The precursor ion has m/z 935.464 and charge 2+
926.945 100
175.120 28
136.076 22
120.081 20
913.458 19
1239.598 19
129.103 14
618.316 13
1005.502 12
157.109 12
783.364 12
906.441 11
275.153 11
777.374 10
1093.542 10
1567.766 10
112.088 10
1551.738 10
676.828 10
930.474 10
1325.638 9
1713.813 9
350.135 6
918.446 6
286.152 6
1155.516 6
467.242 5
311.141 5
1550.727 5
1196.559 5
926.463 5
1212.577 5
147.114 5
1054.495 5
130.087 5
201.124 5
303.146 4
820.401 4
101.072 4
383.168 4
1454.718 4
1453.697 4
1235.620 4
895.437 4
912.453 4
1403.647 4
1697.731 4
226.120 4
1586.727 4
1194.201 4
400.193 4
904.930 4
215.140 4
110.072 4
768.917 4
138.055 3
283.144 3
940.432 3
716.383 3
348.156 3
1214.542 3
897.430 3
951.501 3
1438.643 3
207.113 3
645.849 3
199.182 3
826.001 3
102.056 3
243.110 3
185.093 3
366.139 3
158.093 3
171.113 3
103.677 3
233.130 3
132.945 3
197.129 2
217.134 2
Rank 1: RYFYFYNTGLQNQR, 99%
Elemental formula: C87H120N24O23
Calculated mass: 1868.8958 Da
Intensity explained: 56%
Backbone bonds with an ion: 10 of 13
Protein: Prolyl endopeptidase (PREP, P48147)
Protein's organism: Homo sapiens
Precursor neutral mass: 1868.913 Da
Order taken from the database: Y4-F5, G9-L10, N12-Q13
Annotation:
101.07  Q immonium
112.09  R-17 immonium
120.08  F immonium
136.08  Y immonium
157.11  y1-18
158.09  y1-17
171.11  internal GL
175.12  y1
243.11  internal QN
283.14  internal YF-28
286.15  y2-17
303.15  b2-17
311.14  internal YF
400.19  y3-17
467.24  b3
777.37  b5
912.45  y8-18
913.46  y8-17
926.46  p-18(2+)
926.95  p-17(2+)
930.47  y8
940.43  b6
1054.50  b7
1093.54  y9
1155.52  b8
1325.64  b10
1403.65  y11
1453.70  b11
1550.73  y12
1713.81  y13

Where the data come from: Taxon: Homo sapiens. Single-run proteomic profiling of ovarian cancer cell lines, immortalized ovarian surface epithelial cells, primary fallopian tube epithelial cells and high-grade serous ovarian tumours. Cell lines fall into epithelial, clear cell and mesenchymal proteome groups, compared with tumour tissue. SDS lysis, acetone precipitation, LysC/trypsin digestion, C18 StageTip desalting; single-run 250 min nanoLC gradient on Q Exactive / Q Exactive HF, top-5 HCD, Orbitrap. Experimental condition: material: cell line; clinical group: cervical cancer; strain: ME180C13. The enzyme used for digestion was trypsin. The method of fragmentation was HCD.